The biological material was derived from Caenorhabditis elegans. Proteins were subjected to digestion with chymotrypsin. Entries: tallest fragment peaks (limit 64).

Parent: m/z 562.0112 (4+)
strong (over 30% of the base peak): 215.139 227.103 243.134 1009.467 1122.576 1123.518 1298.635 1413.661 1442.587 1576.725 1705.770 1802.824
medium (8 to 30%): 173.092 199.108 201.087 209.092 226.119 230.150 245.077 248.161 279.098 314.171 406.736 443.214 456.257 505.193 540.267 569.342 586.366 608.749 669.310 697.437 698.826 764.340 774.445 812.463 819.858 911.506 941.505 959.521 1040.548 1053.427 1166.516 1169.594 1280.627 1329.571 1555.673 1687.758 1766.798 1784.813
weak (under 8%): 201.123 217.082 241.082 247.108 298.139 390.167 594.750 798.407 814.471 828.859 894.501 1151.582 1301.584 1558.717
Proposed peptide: LEAEPEYDEEEHREQITK
ID confidence: 99%
Mods: none
Theoretical neutral mass: 2244.0182 Da
Share of listed intensity explained: 68%
Cleavages seen: 12 of 17
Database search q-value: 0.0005
Source protein: Vitellogenin-6 (vit-6, P18948)
Organism: Caenorhabditis elegans
Neutral mass: 2244.016 Da
Peptide ends: one end was not made by the enzyme
Residues whose order the peaks leave open: L1-E2, R13-I16, T17-K18
Explained peaks: 173.092 -> int EA-CO | 199.108 -> int EP-CO | 201.087 -> int EA | 209.092 -> int EP-H2O | 215.139 -> a2 | 217.082 -> int DE-CO | 227.103 -> int EP | 230.150 -> y2-H2O | 243.134 -> b2 | 245.077 -> int DE | 248.161 -> y2 | 279.098 -> int YD | 298.139 -> int AEP | 314.171 -> b3 | 390.167 -> int PEY | 443.214 -> b4 | 456.257 -> y7²⁺ | 505.193 -> int PEYD | 540.267 -> b5 | 669.310 -> b6 | 698.826 -> y11-NH3²⁺ | 774.445 -> y6 | 911.506 -> y7 | 1040.548 -> y8 | 1151.582 -> y9-H2O | 1169.594 -> y9 | 1280.627 -> y10-H2O | 1298.635 -> y10 | 1413.661 -> y11 | 1558.717 -> y12-H2O | 1576.725 -> y12 | 1687.758 -> y13-H2O | 1705.770 -> y13 | 1784.813 -> y14-H2O | 1802.824 -> y14